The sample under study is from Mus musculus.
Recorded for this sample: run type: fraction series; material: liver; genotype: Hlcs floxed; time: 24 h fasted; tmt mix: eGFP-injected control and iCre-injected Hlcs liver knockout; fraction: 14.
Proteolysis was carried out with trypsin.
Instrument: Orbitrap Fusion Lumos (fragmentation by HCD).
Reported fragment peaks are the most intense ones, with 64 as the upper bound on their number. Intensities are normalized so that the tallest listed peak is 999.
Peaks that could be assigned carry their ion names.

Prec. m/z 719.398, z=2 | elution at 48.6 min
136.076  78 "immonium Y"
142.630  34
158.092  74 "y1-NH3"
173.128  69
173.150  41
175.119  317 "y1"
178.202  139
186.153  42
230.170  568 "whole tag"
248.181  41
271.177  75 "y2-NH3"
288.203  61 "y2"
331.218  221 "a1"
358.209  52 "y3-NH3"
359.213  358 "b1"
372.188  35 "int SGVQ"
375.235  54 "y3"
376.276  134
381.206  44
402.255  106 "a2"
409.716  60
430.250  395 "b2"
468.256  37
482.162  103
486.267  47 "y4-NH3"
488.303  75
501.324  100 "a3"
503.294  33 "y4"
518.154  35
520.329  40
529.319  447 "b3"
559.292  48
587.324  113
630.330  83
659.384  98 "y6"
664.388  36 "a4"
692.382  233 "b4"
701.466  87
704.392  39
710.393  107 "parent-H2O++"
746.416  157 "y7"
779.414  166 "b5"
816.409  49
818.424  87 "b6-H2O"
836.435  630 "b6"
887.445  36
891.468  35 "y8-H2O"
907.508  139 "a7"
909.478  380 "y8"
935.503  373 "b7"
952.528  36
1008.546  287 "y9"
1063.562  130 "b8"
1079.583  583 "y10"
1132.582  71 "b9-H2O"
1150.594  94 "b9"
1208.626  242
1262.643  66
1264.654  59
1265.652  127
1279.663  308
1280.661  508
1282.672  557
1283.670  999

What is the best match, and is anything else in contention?
[TMT6plex]-EAVYSGVQSLR
Conf.: firm, 99%

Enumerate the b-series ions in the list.
b1, b2, b3, b4, b5, b6, b7, b8 and b9.